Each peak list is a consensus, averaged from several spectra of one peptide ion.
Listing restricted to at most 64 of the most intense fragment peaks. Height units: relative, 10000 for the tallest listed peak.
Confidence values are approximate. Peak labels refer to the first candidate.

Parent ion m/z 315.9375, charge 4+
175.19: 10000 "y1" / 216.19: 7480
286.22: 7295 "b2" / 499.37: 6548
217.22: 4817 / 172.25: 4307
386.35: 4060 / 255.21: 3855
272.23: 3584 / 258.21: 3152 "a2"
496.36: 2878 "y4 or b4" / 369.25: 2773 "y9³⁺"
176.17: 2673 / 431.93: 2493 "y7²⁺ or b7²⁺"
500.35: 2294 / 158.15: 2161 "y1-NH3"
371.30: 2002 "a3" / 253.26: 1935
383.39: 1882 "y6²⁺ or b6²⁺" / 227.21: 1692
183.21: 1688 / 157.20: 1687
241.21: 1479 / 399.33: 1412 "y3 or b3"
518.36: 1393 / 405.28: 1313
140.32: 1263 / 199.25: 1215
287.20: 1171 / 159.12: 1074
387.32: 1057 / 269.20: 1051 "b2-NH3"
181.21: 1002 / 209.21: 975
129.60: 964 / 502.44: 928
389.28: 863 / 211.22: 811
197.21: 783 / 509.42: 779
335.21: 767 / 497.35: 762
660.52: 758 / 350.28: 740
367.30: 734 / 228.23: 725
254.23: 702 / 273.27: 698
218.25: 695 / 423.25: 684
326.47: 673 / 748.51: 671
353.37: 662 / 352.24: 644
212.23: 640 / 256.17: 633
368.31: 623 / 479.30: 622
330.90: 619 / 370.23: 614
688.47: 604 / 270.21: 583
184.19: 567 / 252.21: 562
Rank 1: RELPLRPSHR
Estimated probability: 99%
Mods: none | Chemical formula: C54H93N21O14 | Calculated monoisotopic mass: 1259.7211 Da

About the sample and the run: Species: Zea mays. Acquired with HCD fragmentation. The fragment scans are low resolution (about ±0.5 m/z).